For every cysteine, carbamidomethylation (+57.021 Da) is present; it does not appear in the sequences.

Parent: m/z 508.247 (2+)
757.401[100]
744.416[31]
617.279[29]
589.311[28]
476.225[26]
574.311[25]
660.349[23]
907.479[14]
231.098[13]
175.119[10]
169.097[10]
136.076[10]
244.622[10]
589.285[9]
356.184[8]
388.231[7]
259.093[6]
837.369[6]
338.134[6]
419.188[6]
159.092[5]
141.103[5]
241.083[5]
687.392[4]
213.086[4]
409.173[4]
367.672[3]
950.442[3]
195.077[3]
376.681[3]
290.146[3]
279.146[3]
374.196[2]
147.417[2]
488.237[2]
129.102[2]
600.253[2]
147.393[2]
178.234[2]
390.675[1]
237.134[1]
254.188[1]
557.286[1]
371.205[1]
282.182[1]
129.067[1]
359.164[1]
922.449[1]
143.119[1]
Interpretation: EEPAIWDR
Chance of being right: 0.99
PTMs: none
Formula: C45H66N12O15
Theoretical neutral mass: 1014.4771 Da
Explained intensity: 55%
Bond coverage: 6 of 7
From protein: Uncharacterized protein LOC113500451 (LOC113500712, A0A7E5WB32)
Residues: 17-24
Fragment annotation:
757.401,y6
589.311,y4
476.225,y3
660.349,y5
231.098,a2
175.119,y1
169.097,internal-PA
259.093,b2
338.134,b3-H2O
159.092,Imm-W
141.103,internal-PA-CO
241.083,b2-H2O
409.173,b4-H2O
290.146,y2
282.182,internal-PAI

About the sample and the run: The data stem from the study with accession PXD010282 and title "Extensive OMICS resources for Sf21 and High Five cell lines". Species in the dataset: Spodoptera frugiperda and Trichoplusia ni. The sample: strain: High Five; material: cells; extract: tryptic peptides, high pH reversed-phase prefractionated; method: MaxQuant Andromeda peak list, HCD FTMS. Enzymatic digestion was performed using trypsin. Note that fragments of known charge are reported as if singly charged.